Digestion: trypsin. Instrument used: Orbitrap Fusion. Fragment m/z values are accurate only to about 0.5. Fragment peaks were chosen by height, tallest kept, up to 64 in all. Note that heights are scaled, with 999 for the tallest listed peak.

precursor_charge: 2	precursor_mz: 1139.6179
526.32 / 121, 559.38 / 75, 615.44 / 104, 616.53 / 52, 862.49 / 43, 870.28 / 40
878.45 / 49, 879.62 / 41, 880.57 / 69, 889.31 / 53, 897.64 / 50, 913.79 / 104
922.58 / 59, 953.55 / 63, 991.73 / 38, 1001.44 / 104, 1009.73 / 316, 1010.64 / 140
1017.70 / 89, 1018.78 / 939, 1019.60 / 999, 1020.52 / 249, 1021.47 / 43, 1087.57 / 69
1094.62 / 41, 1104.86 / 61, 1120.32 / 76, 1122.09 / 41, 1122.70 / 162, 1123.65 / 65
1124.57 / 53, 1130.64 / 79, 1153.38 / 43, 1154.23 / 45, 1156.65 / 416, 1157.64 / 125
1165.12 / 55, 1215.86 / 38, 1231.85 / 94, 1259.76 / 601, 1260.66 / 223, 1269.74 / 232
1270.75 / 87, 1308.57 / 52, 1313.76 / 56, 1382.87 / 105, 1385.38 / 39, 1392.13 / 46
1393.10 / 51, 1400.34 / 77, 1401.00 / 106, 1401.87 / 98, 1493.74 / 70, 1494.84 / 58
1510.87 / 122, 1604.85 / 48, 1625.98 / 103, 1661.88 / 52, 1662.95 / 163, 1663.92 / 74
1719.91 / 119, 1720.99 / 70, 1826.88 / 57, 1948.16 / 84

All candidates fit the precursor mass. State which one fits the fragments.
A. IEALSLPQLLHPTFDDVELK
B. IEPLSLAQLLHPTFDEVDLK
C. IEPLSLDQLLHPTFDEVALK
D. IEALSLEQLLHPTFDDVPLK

Answer: C
The number of matched b and y ions is 4 for A, 7 for B, 17 for C and 2 for D.

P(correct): 99%
Fragment annotation:
mz,ion
559.38,y5
878.45,b8-H2O
913.79,y16++
922.58,y8
991.73,b9-H2O
1009.73,b9
1010.64,b9 isotope
1018.78,y18++
1019.60,y9
1020.52,y9 isotope
1094.62,a10
1122.70,b10
1123.65,b10 isotope
1130.64,p-H2O++
1156.65,y10
1157.64,y10 isotope
1231.85,a11
1259.76,b11
1260.66,b11 isotope
1269.74,y11
1270.75,y11 isotope
1382.87,y12
1510.87,y13
1604.85,b14
1625.98,y14
1719.91,b15
1948.16,b17